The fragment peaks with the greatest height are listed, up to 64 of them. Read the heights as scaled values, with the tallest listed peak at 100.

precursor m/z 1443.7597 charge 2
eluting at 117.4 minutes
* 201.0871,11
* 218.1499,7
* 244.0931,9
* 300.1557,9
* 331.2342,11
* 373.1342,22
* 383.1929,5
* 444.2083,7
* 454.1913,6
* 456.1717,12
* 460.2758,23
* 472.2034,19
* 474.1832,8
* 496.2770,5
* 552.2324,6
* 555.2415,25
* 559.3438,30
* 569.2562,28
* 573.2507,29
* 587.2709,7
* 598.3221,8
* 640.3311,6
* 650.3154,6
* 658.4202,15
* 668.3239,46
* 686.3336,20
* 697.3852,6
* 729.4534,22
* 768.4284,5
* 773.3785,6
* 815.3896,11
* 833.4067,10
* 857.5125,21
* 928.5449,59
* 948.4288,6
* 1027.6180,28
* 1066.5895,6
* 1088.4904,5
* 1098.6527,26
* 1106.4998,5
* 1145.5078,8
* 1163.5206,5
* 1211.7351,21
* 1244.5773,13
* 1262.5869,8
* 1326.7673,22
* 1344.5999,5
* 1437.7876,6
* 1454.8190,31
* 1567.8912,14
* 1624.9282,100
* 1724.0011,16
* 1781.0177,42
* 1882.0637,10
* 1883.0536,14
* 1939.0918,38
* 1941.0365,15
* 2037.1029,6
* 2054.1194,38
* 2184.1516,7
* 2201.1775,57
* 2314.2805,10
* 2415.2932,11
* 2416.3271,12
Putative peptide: GDAEVTIFDGTGVGLQDLAVAQAVVELAK (confidence 99%)
Monoisotopic mass: 2885.5022 Da
Explained intensity: 87%
Bonds covered: 25 of 28
Order not shown by the fragments: G1-A3, A28-K29
Peak annotations: 201.0871 internal-AE, 218.1499 y2, 244.0931 b3, 300.1557 internal-AEV, 331.2342 y3, 373.1342 b4, 444.2083 a5, 454.1913 b5-H2O, 460.2758 y4, 472.2034 b5, 555.2415 b6-H2O, 559.3438 y5, 573.2507 b6, 658.4202 y6, 668.3239 b7-H2O, 686.3336 b7, 729.4534 y7, 815.3896 b8-H2O, 833.4067 b8, 857.5125 y8, 928.5449 y9, 948.4288 b9, 1027.6180 y10, 1088.4904 b11-H2O, 1098.6527 y11, 1106.4998 b11, 1145.5078 b12-H2O, 1163.5206 b12, 1211.7351 y12, 1244.5773 b13-H2O, 1262.5869 b13, 1326.7673 y13, 1437.7876 y14-NH3, 1454.8190 y14, 1567.8912 y15, 1624.9282 y16, 1724.0011 y17, 1781.0177 y18, 1882.0637 y19, 1883.0536 y19 13C, 1939.0918 y20, 2037.1029 y21-NH3, 2054.1194 y21, 2184.1516 y22-NH3, 2201.1775 y22, 2314.2805 y23, 2415.2932 y24

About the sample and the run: Organism: Paracoccus denitrificans SD1. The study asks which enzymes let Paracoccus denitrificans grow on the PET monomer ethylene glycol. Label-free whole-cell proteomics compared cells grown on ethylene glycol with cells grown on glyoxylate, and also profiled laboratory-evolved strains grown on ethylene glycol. Sample conditions: material: cells. Digestion of the proteins employed trypsin. The fragmentation method was HCD, and the measurements were made on Orbitrap Exploris 480.